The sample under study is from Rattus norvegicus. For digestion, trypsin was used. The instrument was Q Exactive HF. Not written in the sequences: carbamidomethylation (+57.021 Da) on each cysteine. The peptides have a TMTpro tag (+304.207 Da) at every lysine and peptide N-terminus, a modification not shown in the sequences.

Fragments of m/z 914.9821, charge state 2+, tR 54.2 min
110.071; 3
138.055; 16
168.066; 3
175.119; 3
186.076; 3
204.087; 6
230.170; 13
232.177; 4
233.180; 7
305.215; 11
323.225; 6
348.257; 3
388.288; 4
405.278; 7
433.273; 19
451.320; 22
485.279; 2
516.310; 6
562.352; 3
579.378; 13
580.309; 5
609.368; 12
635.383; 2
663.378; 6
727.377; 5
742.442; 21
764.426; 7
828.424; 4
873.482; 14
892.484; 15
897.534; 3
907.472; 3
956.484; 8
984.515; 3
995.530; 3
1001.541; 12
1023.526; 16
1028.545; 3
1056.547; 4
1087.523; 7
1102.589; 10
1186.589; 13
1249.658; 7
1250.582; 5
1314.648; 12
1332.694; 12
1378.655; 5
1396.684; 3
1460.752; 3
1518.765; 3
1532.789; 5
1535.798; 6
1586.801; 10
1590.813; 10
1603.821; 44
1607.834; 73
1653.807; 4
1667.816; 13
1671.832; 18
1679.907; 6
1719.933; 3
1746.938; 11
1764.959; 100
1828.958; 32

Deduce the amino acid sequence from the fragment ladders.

The precursor has m/z 914.9821 and charge 2+, which gives a neutral mass of 1827.950 Da.

For the y series, read from the C-terminus and start from water plus a proton (19.018):
y1 451.320: +432.302 = K(+304.21)
y2 579.378: +128.058 = Q
y3 742.442: +163.064 = Y
y4 873.482: +131.040 = M
y5 1001.541: +128.059 = Q
y6 1102.589: +101.048 = T
y7 1249.658: +147.069 = F
y8 1396.684: +147.026 = M(+15.99)
Step from the last y ion to MH+: 432.27 = Q with the terminal +304.21

With a proton (1.007) as the starting point, the b ladder from the N-terminus reads:
b1 433.273: +432.266 = Q with the terminal +304.21
b2 580.309: +147.036 = M(+15.99)
b3 727.377: +147.068 = F
b4 828.424: +101.047 = T
b5 956.484: +128.060 = Q
b6 1087.523: +131.039 = M
b7 1250.582: +163.059 = Y
b8 1378.655: +128.073 = Q
Gap between the last b ion and the whole peptide (MH+, less water): 432.29 = K(+304.21)

Peptide: QM[Oxidation]FTQMYQK | calculated mass: 1827.951 Da.

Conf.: 99%
Peaks accounted for:
whole tag 305.215
a1 405.278
b1 433.273
y1 451.320
b2-CH4SO 516.310
y2-NH3 562.352
y2 579.378
b2 580.309
b3-CH4SO 663.378
b3 727.377
y3 742.442
b4-CH4SO 764.426
b4 828.424
y4 873.482
b5-CH4SO 892.484
b5 956.484
y5-NH3 984.515
y5 1001.541
b6-CH4SO 1023.526
b6 1087.523
y6 1102.589
b7-CH4SO 1186.589
y7 1249.658
b7 1250.582
b8-CH4SO 1314.648
y8-CH4SO 1332.694
b8 1378.655
y8 1396.684
precursor 1828.958